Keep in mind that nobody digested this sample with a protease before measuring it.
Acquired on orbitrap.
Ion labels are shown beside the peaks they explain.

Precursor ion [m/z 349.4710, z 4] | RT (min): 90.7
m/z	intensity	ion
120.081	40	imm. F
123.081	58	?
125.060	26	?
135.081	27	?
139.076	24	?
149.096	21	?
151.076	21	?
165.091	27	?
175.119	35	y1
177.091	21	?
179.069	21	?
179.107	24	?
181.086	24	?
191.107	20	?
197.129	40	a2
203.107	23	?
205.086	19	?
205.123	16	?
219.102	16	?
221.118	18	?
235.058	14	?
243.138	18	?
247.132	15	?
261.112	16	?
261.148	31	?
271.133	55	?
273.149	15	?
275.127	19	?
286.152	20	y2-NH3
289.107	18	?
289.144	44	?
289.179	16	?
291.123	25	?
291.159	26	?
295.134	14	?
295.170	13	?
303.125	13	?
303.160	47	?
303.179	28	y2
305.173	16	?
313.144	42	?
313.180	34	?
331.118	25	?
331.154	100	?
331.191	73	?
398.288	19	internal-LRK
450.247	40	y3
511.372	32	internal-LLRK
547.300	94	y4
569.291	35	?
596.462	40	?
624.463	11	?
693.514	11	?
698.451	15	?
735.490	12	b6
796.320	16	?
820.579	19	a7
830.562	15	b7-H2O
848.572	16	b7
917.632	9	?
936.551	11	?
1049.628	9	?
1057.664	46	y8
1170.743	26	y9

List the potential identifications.
[Gln->pyro-Glu]-QLLLRKLPFQR
Confidence in the match: confident

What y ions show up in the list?
y1, y2, y3, y4, y8 and y9.

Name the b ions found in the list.
b6 and b7.

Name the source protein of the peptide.
Histone H3.Y (H3Y1, P0DPK2), residues 60 to 70; the same sequence is also encoded elsewhere (other genes: 1).